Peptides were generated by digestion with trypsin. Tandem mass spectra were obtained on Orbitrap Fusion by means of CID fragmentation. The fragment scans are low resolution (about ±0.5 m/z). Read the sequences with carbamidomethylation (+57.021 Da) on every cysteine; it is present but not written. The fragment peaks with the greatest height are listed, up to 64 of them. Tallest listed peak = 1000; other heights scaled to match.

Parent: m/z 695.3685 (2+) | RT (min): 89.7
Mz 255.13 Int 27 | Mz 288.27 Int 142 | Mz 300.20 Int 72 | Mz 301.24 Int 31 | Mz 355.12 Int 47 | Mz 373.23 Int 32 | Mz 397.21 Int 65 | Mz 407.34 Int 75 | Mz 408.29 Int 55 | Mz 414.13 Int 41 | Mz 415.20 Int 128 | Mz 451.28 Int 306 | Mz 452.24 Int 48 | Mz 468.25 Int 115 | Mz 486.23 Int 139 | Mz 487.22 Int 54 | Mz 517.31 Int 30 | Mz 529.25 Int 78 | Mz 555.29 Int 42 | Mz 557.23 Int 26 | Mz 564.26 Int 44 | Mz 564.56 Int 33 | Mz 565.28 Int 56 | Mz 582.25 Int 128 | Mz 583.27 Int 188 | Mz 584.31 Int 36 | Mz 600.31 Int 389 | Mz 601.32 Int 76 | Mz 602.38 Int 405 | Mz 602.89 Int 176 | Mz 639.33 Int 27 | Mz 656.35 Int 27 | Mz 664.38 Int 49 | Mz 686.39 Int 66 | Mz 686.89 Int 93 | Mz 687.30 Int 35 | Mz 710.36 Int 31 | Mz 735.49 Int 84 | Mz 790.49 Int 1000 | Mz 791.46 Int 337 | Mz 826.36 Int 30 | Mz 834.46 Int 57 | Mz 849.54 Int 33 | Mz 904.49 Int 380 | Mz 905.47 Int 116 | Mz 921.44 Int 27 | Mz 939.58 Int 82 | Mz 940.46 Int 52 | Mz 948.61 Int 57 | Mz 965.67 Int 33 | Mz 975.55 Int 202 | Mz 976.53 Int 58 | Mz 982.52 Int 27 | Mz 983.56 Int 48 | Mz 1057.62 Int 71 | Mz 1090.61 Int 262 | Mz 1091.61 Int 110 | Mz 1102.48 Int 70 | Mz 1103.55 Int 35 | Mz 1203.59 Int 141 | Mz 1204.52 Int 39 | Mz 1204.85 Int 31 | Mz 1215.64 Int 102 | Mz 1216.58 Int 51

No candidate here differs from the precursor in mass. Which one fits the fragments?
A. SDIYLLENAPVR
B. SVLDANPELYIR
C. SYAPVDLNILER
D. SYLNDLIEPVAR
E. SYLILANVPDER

Answer B: SVLDANPELYIR. The b and y ions that match come to 3 for A, 17 for B, 2 for C, 2 for D and 1 for E.

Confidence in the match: 0.99
Matched peaks: 790.49 (y6) | 602.38 (y10^2) | 600.31 (b6) | 904.49 (y7) | 791.46 (y6 13C) | 451.28 (y3) | 1090.61 (y9) | 975.55 (y8) | 583.27 (b6-NH3) | 288.27 (y2) | 1203.59 (y10) | 486.23 (b5) | 415.20 (b4) | 582.25 (b6-H2O) | 905.47 (y7 13C) | 468.25 (b5-H2O) | 1091.61 (y9 13C) | 1215.64 (b11) | 939.58 (b9) | 601.32 (b6 13C) | 300.20 (b3) | 1102.48 (b10) | 686.39 (p-H2O^2) | 397.21 (b4-H2O) | 976.53 (y8 13C) | 487.22 (b5 13C) | 940.46 (b9 13C) | 1216.58 (b11 13C) | 452.24 (y3 13C) | 564.26 (y4) | 1204.52 (y10 13C) | 584.31 (b6-NH3 13C) | 1103.55 (b10 13C) | 826.36 (b8) | 921.44 (b9-H2O)